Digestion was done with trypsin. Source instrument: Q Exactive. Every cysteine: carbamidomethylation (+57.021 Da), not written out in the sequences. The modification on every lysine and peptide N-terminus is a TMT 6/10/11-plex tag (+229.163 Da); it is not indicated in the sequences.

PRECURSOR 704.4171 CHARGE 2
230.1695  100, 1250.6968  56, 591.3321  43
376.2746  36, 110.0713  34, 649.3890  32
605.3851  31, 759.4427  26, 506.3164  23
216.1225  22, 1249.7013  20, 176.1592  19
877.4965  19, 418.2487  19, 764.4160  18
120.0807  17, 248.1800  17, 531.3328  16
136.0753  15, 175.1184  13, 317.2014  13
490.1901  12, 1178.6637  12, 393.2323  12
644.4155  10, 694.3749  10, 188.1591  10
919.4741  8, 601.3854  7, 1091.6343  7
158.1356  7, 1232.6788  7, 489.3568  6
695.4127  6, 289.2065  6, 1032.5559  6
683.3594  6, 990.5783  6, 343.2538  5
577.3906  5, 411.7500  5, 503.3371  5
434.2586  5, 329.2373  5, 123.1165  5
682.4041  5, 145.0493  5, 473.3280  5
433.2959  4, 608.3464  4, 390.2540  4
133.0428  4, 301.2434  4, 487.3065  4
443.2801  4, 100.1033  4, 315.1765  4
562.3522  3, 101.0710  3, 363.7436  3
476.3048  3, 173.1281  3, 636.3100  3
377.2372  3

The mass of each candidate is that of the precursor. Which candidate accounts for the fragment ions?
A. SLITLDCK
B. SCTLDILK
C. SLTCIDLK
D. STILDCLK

D (STILDCLK). Matched fragment ions of the b and y series: 6 for A, 6 for B, 8 for C and 14 for D.

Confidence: 99%
Ions assigned: imm C(cam) = 133.0428, cleaved tag = 230.1695, a1 = 289.2065, b1 = 317.2014, y1 = 376.2746, a2 = 390.2540, b2 = 418.2487, y2 = 489.3568, a3 = 503.3371, b3 = 531.3328, b4 = 644.4155, y3 = 649.3890, precursor-H2O^2+ = 695.4127, b5 = 759.4427, y4 = 764.4160, y5 = 877.4965, b6 = 919.4741, y6 = 990.5783, b7 = 1032.5559, y7 = 1091.6343